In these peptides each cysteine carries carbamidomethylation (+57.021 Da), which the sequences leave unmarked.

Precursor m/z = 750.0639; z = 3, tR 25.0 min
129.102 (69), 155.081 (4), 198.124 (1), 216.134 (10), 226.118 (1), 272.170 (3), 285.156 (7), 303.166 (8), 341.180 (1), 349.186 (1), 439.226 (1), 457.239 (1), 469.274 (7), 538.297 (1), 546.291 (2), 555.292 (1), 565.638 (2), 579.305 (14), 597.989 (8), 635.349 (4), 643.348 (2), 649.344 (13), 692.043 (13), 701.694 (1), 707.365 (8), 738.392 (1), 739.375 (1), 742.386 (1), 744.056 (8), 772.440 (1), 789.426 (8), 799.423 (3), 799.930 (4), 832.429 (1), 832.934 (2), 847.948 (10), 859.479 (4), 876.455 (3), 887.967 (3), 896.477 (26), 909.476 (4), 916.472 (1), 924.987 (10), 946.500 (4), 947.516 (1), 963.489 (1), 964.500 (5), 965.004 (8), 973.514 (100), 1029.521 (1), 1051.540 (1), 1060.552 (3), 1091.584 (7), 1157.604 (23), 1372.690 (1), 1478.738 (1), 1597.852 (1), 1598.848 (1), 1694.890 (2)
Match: SSKPGPPPQSKPNSSFRPPQK
P(correct): 0.98
Modified residues: none
Intensity explained: 90%
Protein's organism: Homo sapiens
Order not fixed by the main ion series: P8-Q9, F16-R17, P18-Q20
Ions assigned:
129.102 → y1-H2O
155.081 → internal PG
198.124 → internal PQ-CO
216.134 → internal SK
226.118 → internal PQ
285.156 → b3-H2O
303.166 → b3
349.186 → internal PGPP
439.226 → b5-H2O
457.239 → b5
469.274 → y4
538.297 → internal PPQSK
546.291 → b11++
579.305 → y10++
635.349 → internal PPPQSK
643.348 → y11++
649.344 → y18+++
692.043 → y19+++
742.386 → y13-NH3++
744.056 → prec-H2O+++
772.440 → y6
799.423 → y14++
799.930 → y14++ isotope
847.948 → y15++
859.479 → y7
876.455 → b9
887.967 → y16-NH3++
896.477 → y16++
916.472 → y17-NH3++
924.987 → y17++
946.500 → y8
963.489 → b10
964.500 → y18-H2O++
965.004 → y18-NH3++
973.514 → y18++
1051.540 → b20++
1060.552 → y9
1091.584 → b11
1157.604 → y10
1372.690 → b14-NH3
1597.852 → y14
1598.848 → y14 isotope
1694.890 → y15

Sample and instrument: Species of origin: Homo sapiens. Spectra were acquired by HCD fragmentation.